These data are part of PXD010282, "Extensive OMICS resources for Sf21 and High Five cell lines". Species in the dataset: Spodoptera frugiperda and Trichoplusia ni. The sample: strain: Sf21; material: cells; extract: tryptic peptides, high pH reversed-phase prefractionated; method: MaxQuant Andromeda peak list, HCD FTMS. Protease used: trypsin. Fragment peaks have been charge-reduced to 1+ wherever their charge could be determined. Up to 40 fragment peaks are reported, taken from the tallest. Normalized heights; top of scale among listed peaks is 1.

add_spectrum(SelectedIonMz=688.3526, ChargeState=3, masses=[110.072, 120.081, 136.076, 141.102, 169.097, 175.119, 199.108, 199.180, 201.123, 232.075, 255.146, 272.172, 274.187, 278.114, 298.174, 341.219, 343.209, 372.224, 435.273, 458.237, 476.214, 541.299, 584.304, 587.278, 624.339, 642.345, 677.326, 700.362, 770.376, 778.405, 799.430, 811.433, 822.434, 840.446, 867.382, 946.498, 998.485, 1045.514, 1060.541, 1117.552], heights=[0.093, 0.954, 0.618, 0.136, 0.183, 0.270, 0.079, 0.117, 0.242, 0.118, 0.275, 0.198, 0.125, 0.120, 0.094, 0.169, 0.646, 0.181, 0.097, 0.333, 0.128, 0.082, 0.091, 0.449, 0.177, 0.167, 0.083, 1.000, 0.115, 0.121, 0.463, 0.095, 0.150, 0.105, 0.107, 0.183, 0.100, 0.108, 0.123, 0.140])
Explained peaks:
* 175.12 = y1
* 272.17 = y2
* 343.21 = y3
* 458.24 = y4
* 587.28 = y5
* 700.36 = y6
* 799.43 = y7
* 946.50 = y8
* 1060.54 = y9
* 169.10 = b2
* 541.30 = b6
* 642.35 = b7
* 840.45 = b9
* 1117.55 = b11
* 255.15 = y2-NH3
* 624.34 = b7-H2O
* 822.43 = b9-H2O
* 141.10 = a2
* 199.11 = TP internal
* 201.12 = VT internal
* 278.11 = YN internal
* 298.17 = PVT internal
* 476.21 = PTYN internal
* 120.08 = Imm-F
* 136.08 = Imm-Y
Peptide candidates:
* APVTTATPTYNFVLEDAPR	99%
Modifications: none
Elemental formula: C93H143N23O30
Precursor mass error: -0.6 ppm
Matched intensity: 81%
Order not fixed by the main ion series: A1-P2, V3-A6, P8-T9